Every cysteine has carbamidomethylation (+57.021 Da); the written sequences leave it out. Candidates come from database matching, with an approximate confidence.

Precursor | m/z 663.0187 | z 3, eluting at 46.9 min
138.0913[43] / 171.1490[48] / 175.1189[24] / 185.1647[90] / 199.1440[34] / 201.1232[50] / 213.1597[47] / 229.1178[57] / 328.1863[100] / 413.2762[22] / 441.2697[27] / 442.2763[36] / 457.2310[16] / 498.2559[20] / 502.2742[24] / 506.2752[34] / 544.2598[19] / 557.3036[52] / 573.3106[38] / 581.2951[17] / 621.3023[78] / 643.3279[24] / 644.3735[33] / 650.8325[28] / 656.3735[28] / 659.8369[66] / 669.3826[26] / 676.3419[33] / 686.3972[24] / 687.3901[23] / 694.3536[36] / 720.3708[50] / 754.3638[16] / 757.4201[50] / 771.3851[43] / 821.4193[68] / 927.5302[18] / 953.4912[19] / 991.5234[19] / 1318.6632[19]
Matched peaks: y1 = 175.1189, a2 = 185.1647, internal TV = 201.1232, b2 = 213.1597, internal DI = 229.1178, b3 = 328.1863, a4 = 413.2762, b4 = 441.2697, y4-CH4SO = 442.2763, internal DIVE = 457.2310, internal PTEK[Acetyl] = 498.2559, y4 = 506.2752, y5-CH4SO = 557.3036, y5 = 621.3023, y11-H2O 2+ = 650.8325, y6-CH4SO = 656.3735, y11 2+ = 659.8369, b6 = 669.3826, y6 = 720.3708, y7-CH4SO = 757.4201, y7 = 821.4193, y8-CH4SO = 927.5302, y8 = 991.5234, y11 = 1318.6632
Candidates:
* LVDIVEPTEK[Acetyl]TVDALM[Oxidation]R [0.90]
Modified residues: acetylation on K10 and oxidation on M16
Formula: C86H147N21O30S
Precursor mass error: -0.0 ppm
Bond coverage: 10 of 16
Residues whose order the peaks leave open: L1-V2, V5-E6, P7-E9, A14-M16

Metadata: Sample details: method: data-dependent acquisition. Cleavage enzyme: trypsin. The data were collected using HCD fragmentation.